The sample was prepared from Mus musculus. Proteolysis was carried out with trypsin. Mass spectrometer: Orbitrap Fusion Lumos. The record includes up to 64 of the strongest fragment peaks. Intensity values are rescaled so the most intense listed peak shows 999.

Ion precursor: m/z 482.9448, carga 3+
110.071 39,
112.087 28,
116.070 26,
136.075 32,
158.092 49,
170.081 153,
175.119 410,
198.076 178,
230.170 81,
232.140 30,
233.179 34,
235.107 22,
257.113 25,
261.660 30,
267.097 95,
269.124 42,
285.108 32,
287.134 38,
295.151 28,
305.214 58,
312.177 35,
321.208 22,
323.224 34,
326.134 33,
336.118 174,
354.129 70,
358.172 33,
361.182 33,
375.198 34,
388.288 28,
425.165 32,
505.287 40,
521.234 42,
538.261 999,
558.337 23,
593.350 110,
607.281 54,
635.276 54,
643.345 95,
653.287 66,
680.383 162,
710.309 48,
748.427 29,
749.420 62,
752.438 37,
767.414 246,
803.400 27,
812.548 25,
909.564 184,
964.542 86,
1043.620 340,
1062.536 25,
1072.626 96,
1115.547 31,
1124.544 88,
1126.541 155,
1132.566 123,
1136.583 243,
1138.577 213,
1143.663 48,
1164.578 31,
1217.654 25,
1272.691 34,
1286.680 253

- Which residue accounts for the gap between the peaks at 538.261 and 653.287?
  The spacing comes out at 115.026. That corresponds to asparagine (N) with deamidation, residue mass 115.027.

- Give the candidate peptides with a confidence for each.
  (+304.21)-K(+304.21)GN(+0.98)YAER
Posterior probability: 99%

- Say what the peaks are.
  175.119 → y1
375.198 → y3
538.261 → y4
653.287 → y5
710.309 → y6
909.564 → b3
1072.626 → b4
1143.663 → b5
158.092 → y1-NH3
287.134 → y2-NH3
358.172 → y3-NH3
521.234 → y4-NH3
635.276 → y5-H2O
336.118 → int. GN(+0.98)Y
112.087 → imm. R-NH3
136.075 → imm. Y
305.214 → tag ion

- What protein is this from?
  Histone H2A.J (H2aj, Q8R1M2), residues 37 to 43; number of other genes with the same peptide: 3.

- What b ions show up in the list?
  b3, b4 and b5.

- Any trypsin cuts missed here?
  Missed sites: 1, after K1.